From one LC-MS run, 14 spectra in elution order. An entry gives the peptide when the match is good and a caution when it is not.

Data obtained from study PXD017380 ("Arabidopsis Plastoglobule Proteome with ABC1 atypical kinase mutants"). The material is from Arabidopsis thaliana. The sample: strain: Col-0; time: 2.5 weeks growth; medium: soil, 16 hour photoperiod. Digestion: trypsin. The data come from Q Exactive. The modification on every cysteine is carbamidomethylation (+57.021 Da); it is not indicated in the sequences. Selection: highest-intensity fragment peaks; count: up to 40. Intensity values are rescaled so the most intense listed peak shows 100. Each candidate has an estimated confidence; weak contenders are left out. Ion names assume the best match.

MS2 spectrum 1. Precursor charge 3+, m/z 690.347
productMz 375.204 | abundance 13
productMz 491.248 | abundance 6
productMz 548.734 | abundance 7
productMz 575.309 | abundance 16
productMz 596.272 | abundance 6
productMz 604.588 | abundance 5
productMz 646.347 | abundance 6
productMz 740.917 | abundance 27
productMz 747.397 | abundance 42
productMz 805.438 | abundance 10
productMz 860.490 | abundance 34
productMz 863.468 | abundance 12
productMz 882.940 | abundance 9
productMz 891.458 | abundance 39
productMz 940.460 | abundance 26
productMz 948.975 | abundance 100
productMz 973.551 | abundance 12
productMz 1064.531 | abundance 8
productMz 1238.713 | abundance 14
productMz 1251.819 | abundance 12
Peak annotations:
y4+ 375.204
y6+ 575.309
y7+ 646.347
y8+ 747.397
y9+ 860.490
y10+ 973.551
y15++ 740.917
y16++ 805.438
y18++ 891.458
y19++ 948.975
b11++ 548.734
y18-NH3++ 882.940
y19-NH3++ 940.460
b12-H2O++ 596.272
Likeliest peptide: TADGDEGGKHQLITATVNGGK
P(correct): 0.99
Also possible: none in contention
Modified residues: none
Share of listed intensity explained: 86%
Bond coverage: 10 of 20
Neutral mass: 2068.019 Da

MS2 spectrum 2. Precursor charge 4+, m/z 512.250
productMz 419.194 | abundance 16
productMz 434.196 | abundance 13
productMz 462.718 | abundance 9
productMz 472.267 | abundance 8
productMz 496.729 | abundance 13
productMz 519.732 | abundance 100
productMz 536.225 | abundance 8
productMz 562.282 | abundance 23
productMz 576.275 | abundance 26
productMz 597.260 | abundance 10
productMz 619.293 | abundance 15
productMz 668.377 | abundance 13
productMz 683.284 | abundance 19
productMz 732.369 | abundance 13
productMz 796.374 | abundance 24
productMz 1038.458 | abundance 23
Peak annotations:
y6+ 683.284
y7+ 796.374
b7++ 419.194
b9+ 1038.458
b9++ 519.732
b10++ 576.275
y7-CH4SO+ 732.369
Likeliest peptide: ELRDHADSNIVIM[+15.9949]M[+15.9949]AGNK
P(correct): 0.90
Also possible: none in contention
Modified residues: oxidation on M13 and oxidation on M14
Share of listed intensity explained: 67%
Bond coverage: 5 of 17
Neutral mass: 2044.971 Da

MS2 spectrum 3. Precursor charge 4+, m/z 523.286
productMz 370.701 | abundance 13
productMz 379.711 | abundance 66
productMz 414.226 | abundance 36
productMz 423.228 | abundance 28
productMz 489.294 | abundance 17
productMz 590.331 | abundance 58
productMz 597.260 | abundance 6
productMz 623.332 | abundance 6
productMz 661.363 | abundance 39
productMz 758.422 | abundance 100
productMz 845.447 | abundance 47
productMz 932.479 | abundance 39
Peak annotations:
y6+ 758.422
y6++ 379.711
y7+ 845.447
y7++ 423.228
y8+ 932.479
b13++ 623.332
y6-H2O++ 370.701
b4-H2O+ 414.226
Likeliest peptide: GRFAAASSSLLPSSHLVSFR
P(correct): 0.60
Also possible: none in contention
Neutral mass: 2089.115 Da

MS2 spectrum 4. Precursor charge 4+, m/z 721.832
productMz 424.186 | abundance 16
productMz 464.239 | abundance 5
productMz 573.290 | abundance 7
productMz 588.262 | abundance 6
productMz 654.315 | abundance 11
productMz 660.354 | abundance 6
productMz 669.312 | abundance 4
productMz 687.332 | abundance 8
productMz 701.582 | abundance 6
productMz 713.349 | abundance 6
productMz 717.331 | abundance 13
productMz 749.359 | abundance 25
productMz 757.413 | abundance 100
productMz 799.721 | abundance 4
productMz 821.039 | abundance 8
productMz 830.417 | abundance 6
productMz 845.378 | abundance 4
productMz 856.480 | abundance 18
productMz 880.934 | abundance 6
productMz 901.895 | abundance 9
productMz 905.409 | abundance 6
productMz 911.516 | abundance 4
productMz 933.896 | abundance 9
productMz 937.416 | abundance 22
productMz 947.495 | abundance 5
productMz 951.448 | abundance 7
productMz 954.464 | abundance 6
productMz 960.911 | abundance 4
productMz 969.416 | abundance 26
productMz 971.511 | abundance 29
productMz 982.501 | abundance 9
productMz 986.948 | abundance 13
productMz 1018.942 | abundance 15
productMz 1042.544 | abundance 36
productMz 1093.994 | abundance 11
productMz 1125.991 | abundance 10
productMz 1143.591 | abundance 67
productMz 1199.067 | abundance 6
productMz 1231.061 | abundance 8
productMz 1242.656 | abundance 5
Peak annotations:
y5+ 573.290
y15++ 933.896
y16++ 969.416
y17++ 1018.942
y19++ 1125.991
y21++ 1231.061
y21+++ 821.039
b4+ 424.186
b7+ 749.359
b9+ 947.495
y15-CH4SO++ 901.895
y16-CH4SO++ 937.416
y16-NH3++ 960.911
y17-CH4SO++ 986.948
y19-CH4SO++ 1093.994
y21-CH4SO++ 1199.067
b8-H2O+ 830.417
precursor-H2O++++ 717.331
Likeliest peptide: HTGQPLDVVANNM[+15.9949]DRDHFM[+15.9949]TPEEAK
P(correct): 0.90
Also possible: none in contention
Modified residues: oxidation on M13 and oxidation on M19
Share of listed intensity explained: 38%
Bond coverage: 7 of 24
Neutral mass: 2883.299 Da

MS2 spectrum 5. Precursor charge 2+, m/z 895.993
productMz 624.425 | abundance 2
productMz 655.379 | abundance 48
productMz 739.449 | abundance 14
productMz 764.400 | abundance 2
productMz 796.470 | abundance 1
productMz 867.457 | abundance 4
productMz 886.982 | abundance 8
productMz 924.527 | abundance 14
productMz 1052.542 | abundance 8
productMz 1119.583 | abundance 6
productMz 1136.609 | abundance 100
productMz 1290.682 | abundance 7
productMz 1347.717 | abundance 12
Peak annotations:
y7+ 655.379
y9+ 867.457
y11+ 1052.542
b6+ 624.425
b7+ 739.449
b8+ 796.470
b9+ 924.527
b11+ 1136.609
b13+ 1290.682
b14+ 1347.717
b11-NH3+ 1119.583
b16-H2O++ 764.400
precursor-H2O++ 886.982
Likeliest peptide: RLVAAIDGQPDPGGPTVK
P(correct): 0.90
Also possible: none in contention
Modified residues: none
Share of listed intensity explained: 100%
Bond coverage: 7 of 17
Neutral mass: 1789.971 Da

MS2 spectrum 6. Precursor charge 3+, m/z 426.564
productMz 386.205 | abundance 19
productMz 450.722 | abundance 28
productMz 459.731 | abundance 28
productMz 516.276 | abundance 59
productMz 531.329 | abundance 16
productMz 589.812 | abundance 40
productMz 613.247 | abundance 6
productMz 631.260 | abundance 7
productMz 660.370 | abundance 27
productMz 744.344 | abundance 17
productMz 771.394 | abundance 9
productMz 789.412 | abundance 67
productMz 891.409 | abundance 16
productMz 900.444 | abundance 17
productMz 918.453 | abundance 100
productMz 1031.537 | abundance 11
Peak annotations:
y4+ 531.329
y5+ 660.370
y6+ 789.412
y7+ 918.453
y7++ 459.731
y8+ 1031.537
y8++ 516.276
y9++ 589.812
y3-NH3+ 386.205
y6-H2O+ 771.394
y7-H2O+ 900.444
y7-H2O++ 450.722
Likeliest peptide: VFLEEEKDLR
P(correct): 0.99
Also possible: none in contention
Modified residues: none
Share of listed intensity explained: 90%
Bond coverage: 6 of 9
Neutral mass: 1276.670 Da

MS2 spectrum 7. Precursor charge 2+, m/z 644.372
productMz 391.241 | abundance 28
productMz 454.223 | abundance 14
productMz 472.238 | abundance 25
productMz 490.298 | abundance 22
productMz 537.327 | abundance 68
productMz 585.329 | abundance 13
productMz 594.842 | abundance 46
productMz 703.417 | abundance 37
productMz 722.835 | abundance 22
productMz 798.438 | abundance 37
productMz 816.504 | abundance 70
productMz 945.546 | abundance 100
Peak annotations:
y3+ 391.241
y4+ 490.298
y6+ 703.417
y7+ 816.504
y8+ 945.546
y9++ 537.327
y10++ 594.842
b4+ 472.238
b5+ 585.329
b7+ 798.438
b4-H2O+ 454.223
Likeliest peptide: VDKELNVVMIK
P(correct): 0.99
Also possible: none in contention
Modified residues: none
Share of listed intensity explained: 95%
Bond coverage: 7 of 10
Neutral mass: 1286.729 Da

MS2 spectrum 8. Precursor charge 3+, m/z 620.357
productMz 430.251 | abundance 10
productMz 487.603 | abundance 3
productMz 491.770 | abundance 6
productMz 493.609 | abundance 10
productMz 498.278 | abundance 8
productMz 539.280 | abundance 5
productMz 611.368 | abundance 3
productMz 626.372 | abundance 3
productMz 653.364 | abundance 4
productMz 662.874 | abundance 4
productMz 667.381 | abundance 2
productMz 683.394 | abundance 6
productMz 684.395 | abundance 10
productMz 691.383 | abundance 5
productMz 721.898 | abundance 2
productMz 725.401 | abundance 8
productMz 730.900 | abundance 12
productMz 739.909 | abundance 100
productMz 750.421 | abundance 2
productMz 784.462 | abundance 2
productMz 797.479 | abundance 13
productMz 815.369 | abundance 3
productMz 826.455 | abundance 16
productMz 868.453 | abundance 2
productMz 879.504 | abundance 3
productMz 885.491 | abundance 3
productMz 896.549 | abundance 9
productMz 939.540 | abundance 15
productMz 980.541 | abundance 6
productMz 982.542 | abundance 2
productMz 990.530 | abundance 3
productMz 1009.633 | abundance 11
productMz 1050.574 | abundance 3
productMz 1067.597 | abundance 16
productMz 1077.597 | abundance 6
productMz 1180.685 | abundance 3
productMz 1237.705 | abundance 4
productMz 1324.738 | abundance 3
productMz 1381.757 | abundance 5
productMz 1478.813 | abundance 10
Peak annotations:
y4+ 498.278
y5+ 611.368
y6+ 725.401
y7+ 826.455
y8+ 939.540
y9+ 1067.597
y10+ 1180.685
y11+ 1237.705
y12+ 1324.738
y12++ 662.874
y13+ 1381.757
y13++ 691.383
y14+ 1478.813
y14++ 739.909
y9-NH3+ 1050.574
y14-H2O++ 730.900
Likeliest peptide: AVPIPGSGLQLTNISHVR
P(correct): 0.99
Also possible: none in contention
Modified residues: none
Share of listed intensity explained: 63%
Bond coverage: 11 of 17
Neutral mass: 1858.049 Da

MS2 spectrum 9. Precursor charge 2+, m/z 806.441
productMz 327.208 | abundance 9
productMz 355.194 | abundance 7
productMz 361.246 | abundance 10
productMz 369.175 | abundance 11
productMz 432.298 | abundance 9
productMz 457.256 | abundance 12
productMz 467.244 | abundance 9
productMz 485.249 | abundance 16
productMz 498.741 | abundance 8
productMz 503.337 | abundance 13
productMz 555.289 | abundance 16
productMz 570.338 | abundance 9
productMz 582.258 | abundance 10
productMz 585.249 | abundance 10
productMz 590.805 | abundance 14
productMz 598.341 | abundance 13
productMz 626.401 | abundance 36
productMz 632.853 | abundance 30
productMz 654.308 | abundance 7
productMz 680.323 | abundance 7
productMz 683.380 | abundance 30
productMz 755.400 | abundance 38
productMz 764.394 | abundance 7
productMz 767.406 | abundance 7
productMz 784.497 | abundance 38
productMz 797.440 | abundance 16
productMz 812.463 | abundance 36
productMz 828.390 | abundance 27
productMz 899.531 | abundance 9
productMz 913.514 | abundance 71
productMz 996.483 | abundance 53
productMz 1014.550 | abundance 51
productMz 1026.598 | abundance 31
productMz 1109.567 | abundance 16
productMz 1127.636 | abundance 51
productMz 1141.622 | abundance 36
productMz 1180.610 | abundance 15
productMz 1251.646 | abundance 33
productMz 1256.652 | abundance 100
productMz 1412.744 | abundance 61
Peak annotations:
y3+ 361.246
y8+ 784.497
y9+ 899.531
y10+ 1014.550
y11+ 1127.636
y12++ 632.853
y13++ 683.380
b4+ 485.249
b5+ 598.341
b7+ 828.390
b9+ 996.483
b9++ 498.741
b10+ 1109.567
b10++ 555.289
b11+ 1180.610
b11++ 590.805
b12+ 1251.646
b4-H2O+ 467.244
a4+ 457.256
a5+ 570.338
precursor-H2O++ 797.440
Likeliest peptide: FVTHIDDPAIAALTK
P(correct): 0.99
Also possible: none in contention
Modified residues: none
Share of listed intensity explained: 49%
Bond coverage: 10 of 14
Neutral mass: 1610.867 Da

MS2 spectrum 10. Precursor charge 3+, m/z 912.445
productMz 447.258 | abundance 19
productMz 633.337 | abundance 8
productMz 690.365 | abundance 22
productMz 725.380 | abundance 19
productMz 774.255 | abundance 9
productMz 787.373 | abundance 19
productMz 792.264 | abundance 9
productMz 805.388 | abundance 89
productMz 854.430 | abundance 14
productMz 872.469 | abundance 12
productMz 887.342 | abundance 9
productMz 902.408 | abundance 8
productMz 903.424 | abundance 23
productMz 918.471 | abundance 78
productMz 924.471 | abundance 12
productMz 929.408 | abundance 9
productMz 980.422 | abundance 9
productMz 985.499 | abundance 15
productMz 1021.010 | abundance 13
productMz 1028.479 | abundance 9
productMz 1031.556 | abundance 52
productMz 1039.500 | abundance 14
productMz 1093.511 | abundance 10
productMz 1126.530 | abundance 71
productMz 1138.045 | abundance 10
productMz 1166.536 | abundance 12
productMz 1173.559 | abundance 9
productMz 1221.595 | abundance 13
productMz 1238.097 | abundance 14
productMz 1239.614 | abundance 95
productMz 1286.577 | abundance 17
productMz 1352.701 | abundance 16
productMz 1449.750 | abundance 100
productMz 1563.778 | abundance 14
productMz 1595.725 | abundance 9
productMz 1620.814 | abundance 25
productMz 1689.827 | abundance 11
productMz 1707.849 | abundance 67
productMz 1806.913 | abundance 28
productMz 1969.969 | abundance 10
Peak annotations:
y7+ 924.471
y8+ 1039.500
y9+ 1126.530
y10+ 1239.614
y11+ 1352.701
y12+ 1449.750
y12++ 725.380
y13+ 1563.778
y14+ 1620.814
y15+ 1707.849
y15++ 854.430
y16+ 1806.913
y17+ 1969.969
y17++ 985.499
y18++ 1021.010
y20++ 1138.045
y21++ 1173.559
y22++ 1238.097
b8+ 929.408
b9+ 1028.479
b12+ 1286.577
y10-H2O+ 1221.595
y15-H2O+ 1689.827
Likeliest peptide: FLEASM[+15.9949]AYVSGNPILSDEEYDKLK
P(correct): 0.99
Also possible: none in contention
Modified residues: oxidation on M6
Share of listed intensity explained: 60%
Bond coverage: 15 of 23
Neutral mass: 2734.313 Da

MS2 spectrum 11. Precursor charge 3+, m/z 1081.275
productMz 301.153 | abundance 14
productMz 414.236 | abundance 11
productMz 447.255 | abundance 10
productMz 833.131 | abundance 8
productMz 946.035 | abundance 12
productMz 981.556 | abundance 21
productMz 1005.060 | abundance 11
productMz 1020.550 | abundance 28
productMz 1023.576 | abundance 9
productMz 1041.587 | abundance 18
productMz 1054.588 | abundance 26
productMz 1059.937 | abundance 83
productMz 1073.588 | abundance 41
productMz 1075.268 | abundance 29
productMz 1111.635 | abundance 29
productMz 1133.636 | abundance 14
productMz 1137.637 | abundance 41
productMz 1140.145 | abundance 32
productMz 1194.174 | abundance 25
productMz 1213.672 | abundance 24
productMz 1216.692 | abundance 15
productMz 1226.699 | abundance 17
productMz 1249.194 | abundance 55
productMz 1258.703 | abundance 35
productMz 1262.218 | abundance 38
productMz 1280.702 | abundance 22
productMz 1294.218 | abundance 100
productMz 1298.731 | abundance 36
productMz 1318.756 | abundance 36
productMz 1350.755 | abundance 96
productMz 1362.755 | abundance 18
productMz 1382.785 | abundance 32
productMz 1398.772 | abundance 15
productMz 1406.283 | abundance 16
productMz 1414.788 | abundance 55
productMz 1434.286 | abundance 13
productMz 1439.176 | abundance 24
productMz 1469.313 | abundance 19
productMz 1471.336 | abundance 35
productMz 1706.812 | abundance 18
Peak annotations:
y5+ 447.255
y11+ 1020.550
y12+ 1133.636
y13+ 1280.702
y20++ 1005.060
y21++ 1073.588
y22++ 1137.637
y23++ 1194.174
y24++ 1258.703
y25++ 1294.218
y26++ 1350.755
y27++ 1414.788
y28++ 1471.336
b3+ 301.153
b4+ 414.236
b17++ 946.035
b18++ 981.556
b20++ 1111.635
b21++ 1140.145
b22++ 1213.672
b23++ 1249.194
b24++ 1298.731
b25++ 1362.755
b28++ 1469.313
y21-CH4SO++ 1041.587
y24-CH4SO++ 1226.699
y25-CH4SO++ 1262.218
y26-CH4SO++ 1318.756
y27-CH4SO++ 1382.785
y27-NH3++ 1406.283
precursor-CH4SO+++ 1059.937
precursor-H2O+++ 1075.268
Likeliest peptide: TAQLQLAEIKHARLAM[+15.9949]VAFLGFAVQAAATGK
P(correct): 0.99
Also possible: none in contention
Modified residues: oxidation on M16
Share of listed intensity explained: 89%
Bond coverage: 20 of 30
Neutral mass: 3240.803 Da

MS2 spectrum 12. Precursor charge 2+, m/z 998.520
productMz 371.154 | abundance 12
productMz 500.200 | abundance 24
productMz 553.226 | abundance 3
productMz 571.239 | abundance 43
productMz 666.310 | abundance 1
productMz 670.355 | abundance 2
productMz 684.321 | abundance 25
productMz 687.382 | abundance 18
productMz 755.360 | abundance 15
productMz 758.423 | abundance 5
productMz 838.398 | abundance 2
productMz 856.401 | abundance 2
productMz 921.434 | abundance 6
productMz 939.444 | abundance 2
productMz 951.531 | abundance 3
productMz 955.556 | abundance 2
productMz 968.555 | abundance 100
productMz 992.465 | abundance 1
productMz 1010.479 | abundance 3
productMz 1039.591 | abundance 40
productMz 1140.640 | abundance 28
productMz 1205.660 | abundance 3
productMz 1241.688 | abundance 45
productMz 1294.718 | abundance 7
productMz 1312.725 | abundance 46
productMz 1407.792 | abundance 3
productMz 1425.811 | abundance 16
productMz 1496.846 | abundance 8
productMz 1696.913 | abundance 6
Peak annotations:
y6+ 687.382
y7+ 758.423
y9+ 968.555
y10+ 1039.591
y11+ 1140.640
y12+ 1241.688
y13+ 1312.725
y14+ 1425.811
y15+ 1496.846
y17+ 1696.913
b4+ 371.154
b5+ 500.200
b6+ 571.239
b7+ 684.321
b8+ 755.360
b9+ 856.401
y6-NH3+ 670.355
y9-NH3+ 951.531
y13-H2O+ 1294.718
y14-H2O+ 1407.792
b6-H2O+ 553.226
b7-H2O+ 666.310
b9-H2O+ 838.398
b10-H2O+ 939.444
b11-H2O+ 1010.479
Likeliest peptide: [+42.0106]-AGEAEALATTAPLAPVTSQR
P(correct): 0.99
Also possible: none in contention
Modified residues: acetylation on the N-terminus
Share of listed intensity explained: 98%
Bond coverage: 11 of 19
Neutral mass: 1995.025 Da

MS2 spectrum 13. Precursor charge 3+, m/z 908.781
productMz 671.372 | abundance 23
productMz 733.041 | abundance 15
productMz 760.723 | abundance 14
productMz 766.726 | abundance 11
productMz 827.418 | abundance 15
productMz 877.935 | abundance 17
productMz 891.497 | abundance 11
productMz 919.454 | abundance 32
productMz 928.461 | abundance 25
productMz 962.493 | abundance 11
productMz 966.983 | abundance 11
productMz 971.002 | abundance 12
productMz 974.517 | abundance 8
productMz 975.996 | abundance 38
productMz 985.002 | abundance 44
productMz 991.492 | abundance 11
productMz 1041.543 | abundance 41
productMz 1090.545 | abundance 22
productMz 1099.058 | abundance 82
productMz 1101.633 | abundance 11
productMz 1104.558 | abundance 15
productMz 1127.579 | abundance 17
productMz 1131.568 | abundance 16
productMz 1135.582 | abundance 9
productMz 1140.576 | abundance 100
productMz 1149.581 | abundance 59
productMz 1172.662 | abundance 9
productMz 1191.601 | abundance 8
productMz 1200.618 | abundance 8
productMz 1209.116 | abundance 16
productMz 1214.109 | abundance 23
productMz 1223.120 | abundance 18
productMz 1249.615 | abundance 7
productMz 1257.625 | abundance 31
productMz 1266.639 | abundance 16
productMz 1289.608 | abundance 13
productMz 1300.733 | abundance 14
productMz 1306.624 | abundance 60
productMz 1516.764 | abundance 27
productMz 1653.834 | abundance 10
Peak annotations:
b9+ 991.492
b10+ 1104.558
b11+ 1191.601
b12+ 1306.624
b14+ 1516.764
b15+ 1653.834
b15++ 827.418
b16++ 877.935
b17++ 928.461
b18++ 985.002
b19++ 1041.543
b20++ 1099.058
b21++ 1149.581
b22++ 1223.120
b23++ 1266.639
b12-NH3+ 1289.608
b17-H2O++ 919.454
b18-H2O++ 975.996
b20-NH3++ 1090.545
b21-H2O++ 1140.576
b22-H2O++ 1214.109
b23-H2O++ 1257.625
Likeliest peptide: GPLNNWATHLSDPLHTTIIDTFSSS
P(correct): 0.99
Also possible: none in contention
Modified residues: none
Share of listed intensity explained: 76%
Bond coverage: 14 of 24
Neutral mass: 2723.321 Da

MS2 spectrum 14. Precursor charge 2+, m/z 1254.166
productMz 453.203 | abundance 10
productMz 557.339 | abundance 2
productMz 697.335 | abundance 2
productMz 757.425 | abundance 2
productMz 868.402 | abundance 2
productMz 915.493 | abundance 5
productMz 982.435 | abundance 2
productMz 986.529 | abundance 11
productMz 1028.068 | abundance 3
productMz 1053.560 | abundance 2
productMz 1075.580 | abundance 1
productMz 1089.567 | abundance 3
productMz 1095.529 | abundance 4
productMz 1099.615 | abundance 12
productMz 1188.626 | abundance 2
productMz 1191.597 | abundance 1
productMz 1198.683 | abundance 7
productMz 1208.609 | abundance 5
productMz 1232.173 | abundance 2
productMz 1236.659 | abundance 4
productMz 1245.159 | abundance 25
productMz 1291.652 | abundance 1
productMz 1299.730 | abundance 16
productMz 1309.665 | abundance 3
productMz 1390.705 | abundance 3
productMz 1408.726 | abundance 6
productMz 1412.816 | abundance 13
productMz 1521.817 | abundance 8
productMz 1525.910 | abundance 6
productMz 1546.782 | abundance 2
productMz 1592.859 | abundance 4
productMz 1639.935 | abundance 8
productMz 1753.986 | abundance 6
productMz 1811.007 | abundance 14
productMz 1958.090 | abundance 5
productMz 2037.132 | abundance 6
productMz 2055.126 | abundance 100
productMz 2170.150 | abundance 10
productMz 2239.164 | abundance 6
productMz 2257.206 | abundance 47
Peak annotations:
y5+ 557.339
y7+ 757.425
y9+ 915.493
y10+ 986.529
y11+ 1099.615
y12+ 1198.683
y13+ 1299.730
y14+ 1412.816
y15+ 1525.910
y16+ 1639.935
y17+ 1753.986
y18+ 1811.007
y19+ 1958.090
y20+ 2055.126
y20++ 1028.068
y21+ 2170.150
y22+ 2257.206
b4+ 453.203
b6+ 697.335
b8+ 868.402
b9+ 982.435
b10+ 1095.529
b11+ 1208.609
b12+ 1309.665
b13+ 1408.726
b14+ 1521.817
b15+ 1592.859
b21++ 1089.567
b23++ 1188.626
y20-H2O+ 2037.132
y22-H2O+ 2239.164
b11-NH3+ 1191.597
b12-H2O+ 1291.652
b13-H2O+ 1390.705
precursor-H2O++ 1245.159
Likeliest peptide: HLSDPFGNNLLTVIAGTAERAPTL
P(correct): 0.99
Also possible: none in contention
Modified residues: none
Share of listed intensity explained: 97%
Bond coverage: 18 of 23
Neutral mass: 2506.317 Da